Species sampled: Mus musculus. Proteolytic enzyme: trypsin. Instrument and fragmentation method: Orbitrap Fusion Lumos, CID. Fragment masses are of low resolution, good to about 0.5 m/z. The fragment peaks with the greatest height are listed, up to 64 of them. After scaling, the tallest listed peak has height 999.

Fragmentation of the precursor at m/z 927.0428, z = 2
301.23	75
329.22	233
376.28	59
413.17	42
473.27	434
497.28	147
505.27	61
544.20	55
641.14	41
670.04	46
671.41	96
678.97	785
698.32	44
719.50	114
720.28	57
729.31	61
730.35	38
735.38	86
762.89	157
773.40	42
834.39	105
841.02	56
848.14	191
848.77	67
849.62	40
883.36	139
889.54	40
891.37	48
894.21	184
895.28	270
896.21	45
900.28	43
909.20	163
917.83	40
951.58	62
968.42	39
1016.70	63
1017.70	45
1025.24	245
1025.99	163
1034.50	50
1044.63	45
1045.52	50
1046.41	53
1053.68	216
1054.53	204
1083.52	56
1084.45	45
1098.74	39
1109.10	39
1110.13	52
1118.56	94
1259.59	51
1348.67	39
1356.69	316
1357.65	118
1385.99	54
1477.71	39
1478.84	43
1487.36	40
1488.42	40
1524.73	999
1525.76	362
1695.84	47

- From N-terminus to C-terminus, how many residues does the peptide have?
  Residues: 13.

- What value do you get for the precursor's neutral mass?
  (m/z − 1.00728) × 2 = 1852.071 Da.

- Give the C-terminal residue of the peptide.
  The residue is lysine (K).

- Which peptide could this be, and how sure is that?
  [TMT6plex]-VPAPPQTVVTEEK[TMT6plex]
How sure: 0.99

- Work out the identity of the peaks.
    301.23 a1
  329.22 b1
  376.28 y1
  497.28 b3
  505.27 y2
  678.97 y10++
  735.38 y4
  762.89 y12++
  834.39 y5
  1034.50 y7
  1118.56 b9
  1259.59 y9
  1348.67 b11
  1356.69 y10
  1357.65 y10 iso1
  1477.71 b12
  1478.84 b12 iso1
  1524.73 y12
  1525.76 y12 iso1

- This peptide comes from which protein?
  Titin (Ttn, A2ASS6), residues 11510 to 11522.